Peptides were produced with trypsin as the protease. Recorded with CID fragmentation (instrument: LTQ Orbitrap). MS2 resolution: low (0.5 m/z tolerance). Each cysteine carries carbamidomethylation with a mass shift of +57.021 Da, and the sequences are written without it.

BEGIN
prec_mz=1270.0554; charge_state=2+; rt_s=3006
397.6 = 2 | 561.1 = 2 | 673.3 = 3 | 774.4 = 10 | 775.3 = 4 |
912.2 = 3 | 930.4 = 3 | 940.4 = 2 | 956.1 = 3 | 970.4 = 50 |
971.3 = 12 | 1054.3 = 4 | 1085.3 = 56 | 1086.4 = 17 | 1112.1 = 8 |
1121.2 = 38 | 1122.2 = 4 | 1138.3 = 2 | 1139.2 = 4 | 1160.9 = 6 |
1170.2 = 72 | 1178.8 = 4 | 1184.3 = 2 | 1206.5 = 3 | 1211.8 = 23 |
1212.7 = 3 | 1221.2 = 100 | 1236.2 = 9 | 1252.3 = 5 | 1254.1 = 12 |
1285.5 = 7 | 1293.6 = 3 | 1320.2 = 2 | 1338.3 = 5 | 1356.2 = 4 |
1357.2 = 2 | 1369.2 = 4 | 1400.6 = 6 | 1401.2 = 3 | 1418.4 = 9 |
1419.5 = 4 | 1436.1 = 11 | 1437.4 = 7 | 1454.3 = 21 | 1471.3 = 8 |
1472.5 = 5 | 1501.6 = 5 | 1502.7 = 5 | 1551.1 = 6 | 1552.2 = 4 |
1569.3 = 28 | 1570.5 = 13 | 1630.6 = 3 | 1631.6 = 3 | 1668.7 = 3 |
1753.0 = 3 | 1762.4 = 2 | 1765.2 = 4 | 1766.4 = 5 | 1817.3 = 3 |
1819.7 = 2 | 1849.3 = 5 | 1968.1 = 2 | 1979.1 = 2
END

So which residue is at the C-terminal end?
Lysine, K.

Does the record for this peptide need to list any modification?
Yes. On the peptide: phosphorylation on S6.

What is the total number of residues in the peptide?
A total of 22 residues.

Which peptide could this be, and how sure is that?
SLPEES(ph)GEETDTVDPVTLYSYK [fairly high]; S(ph)LPEESGEETDTVDPVTLYSYK [very low]
Positional isomers that this scan does not fully resolve.

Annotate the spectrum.
y5 673.3; y6 774.4; y8 970.4; y9 1085.3; y10 1184.3; y11 1285.5; y12 1400.6; y13 1501.6; y14 1630.6; y20++ 1170.2; b10 1139.2; b11 1254.1; b13 1454.3; b14 1569.3; b9-H3PO4 940.4; b11-H2O 1236.2; b13-H3PO4 1356.2; b13-H2O 1436.1; b14-H3PO4 1471.3; b10-H2O or y19++ 1121.2; prec-H3PO4++ 1221.2; y6 isotope 775.3; y8 isotope 971.3; y9 isotope 1086.4; b13-H3PO4 isotope 1357.2; b14-H3PO4 isotope 1472.5; y13 isotope 1502.7; y14 isotope 1631.6

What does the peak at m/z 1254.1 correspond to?
The ion at m/z 1254.1 is b11, corresponding to the first 11 residues (SLPEESGEETD), charge 1+.

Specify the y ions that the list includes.
y5, y6, y8, y9, y10, y11, y12, y13, y14 and y20.

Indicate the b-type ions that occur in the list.
b10, b11, b13 and b14.